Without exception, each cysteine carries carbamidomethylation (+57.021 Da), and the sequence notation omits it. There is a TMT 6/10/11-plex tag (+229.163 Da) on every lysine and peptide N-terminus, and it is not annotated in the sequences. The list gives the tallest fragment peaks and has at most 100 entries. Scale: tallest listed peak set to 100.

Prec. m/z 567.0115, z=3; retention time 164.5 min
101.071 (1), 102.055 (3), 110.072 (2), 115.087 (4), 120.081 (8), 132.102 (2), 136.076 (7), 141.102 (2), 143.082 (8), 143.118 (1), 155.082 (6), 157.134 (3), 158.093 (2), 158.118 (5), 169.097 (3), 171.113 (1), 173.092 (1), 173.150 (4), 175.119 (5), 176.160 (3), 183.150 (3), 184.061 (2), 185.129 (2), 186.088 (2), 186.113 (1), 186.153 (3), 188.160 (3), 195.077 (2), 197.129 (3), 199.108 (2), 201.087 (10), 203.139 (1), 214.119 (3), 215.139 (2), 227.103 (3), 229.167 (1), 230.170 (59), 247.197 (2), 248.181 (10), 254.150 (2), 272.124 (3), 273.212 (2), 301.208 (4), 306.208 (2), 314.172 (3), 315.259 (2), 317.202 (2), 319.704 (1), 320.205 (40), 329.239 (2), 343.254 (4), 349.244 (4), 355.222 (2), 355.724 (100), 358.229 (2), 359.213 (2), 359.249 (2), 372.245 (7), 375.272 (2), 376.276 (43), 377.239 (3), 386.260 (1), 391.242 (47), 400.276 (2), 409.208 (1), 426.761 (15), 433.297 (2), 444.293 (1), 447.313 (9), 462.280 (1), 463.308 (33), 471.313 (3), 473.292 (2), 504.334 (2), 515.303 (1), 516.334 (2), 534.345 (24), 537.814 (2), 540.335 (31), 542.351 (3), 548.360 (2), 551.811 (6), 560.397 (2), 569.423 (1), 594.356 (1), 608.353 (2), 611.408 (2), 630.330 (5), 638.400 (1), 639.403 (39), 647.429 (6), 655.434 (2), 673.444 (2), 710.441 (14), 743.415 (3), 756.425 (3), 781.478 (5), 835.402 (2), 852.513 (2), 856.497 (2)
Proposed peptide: AAPAVAAAAELASK
Conf.: very high, 99%
Mods: only the fixed ones | Molecular formula: C70[13C]8H133N17[15N]2O22 | Precursor mass error: +2.6 ppm | Share of listed intensity explained: 41% | Cleavages seen: 11 of 13 | Observed mass: 1698.013 Da | Cleavage: one end was not made by the enzyme
Fragment assignments:
230.170 cleaved tag
376.276 y1+
639.403 b5+
463.308 y2+
540.335 b4+
534.345 y3+
710.441 b6+
372.245 b2+
647.429 y4+
781.478 b7+
301.208 b1+
214.119 int(AAA)
272.124 int(AAE)
102.055 Imm-E
314.172 int(AEL)
611.408 a5+
516.334 y3-H2O+
852.513 b8+
273.212 a1+
359.249 y1-NH3+

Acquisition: Material from Emiliania huxleyi was analysed. The digesting enzyme was trypsin. Instrument and fragmentation method: Q Exactive HF, HCD.